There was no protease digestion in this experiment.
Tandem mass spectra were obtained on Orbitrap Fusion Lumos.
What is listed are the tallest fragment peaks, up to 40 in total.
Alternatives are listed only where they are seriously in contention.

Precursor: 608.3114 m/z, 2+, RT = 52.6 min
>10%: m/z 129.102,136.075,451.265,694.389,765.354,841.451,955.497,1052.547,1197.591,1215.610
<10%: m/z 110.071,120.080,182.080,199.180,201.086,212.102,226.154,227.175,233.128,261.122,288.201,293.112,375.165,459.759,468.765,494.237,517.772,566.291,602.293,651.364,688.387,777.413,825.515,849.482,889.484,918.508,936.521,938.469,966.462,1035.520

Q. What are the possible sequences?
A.
#1 YPNFKDIRY, probability 0.99

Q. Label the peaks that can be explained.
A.
120.080 → immonium F
136.075 → immonium Y
182.080 → y1+
212.102 → int PN
233.128 → a2+
261.122 → b2+
375.165 → b3+
451.265 → y3+
517.772 → b8++
566.291 → y4+
602.293 → int PNFKD
694.389 → y5+
765.354 → b6+
841.451 → y6+
938.469 → y7-NH3+
955.497 → y7+
1035.520 → y8-NH3+
1052.547 → y8+
1215.610 → precursor+

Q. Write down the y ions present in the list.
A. y1, y3, y4, y5, y6, y7 and y8.

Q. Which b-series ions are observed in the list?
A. b2, b3, b6 and b8.